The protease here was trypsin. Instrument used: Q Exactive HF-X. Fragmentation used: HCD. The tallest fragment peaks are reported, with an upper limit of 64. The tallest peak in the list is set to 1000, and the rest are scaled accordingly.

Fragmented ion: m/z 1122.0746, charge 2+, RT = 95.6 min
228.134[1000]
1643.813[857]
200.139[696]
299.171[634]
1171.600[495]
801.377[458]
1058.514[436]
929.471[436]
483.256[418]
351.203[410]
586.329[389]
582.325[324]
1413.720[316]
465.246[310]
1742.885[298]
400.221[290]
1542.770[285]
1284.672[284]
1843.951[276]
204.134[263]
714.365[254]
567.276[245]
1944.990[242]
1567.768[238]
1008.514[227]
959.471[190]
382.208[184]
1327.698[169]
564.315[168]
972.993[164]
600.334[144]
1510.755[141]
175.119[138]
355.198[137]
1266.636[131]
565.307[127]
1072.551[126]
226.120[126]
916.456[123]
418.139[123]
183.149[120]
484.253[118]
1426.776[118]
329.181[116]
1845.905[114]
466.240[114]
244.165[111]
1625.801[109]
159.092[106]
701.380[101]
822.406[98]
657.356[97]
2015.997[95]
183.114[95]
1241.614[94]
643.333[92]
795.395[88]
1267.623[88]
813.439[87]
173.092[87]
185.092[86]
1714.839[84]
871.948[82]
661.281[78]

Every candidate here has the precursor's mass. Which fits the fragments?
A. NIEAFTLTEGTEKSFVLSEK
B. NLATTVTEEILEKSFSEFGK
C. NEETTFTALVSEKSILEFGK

Which one? B, NLATTVTEEILEKSFSEFGK.

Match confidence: 99%
Peaks accounted for: 173.092 AT internal; 200.139 a_2; 204.134 y_2; 228.134 b_2; 299.171 b_3; 351.203 y_3; 382.208 b_4-H2O; 400.221 b_4; 483.256 b_5-H2O; 567.276 y_5; 582.325 b_6-H2O; 600.334 b_6; 701.380 b_7; 801.377 y_7; 822.406 y_14^2+; 871.948 y_15^2+; 929.471 y_8; 959.471 b_9; 972.993 y_17^2+; 1008.514 y_18^2+; 1058.514 y_9; 1072.551 b_10; 1171.600 y_10; 1284.672 y_11; 1413.720 y_12; 1542.770 y_13; 1625.801 y_14-H2O; 1643.813 y_14; 1742.885 y_15; 1944.990 y_17; 2015.997 y_18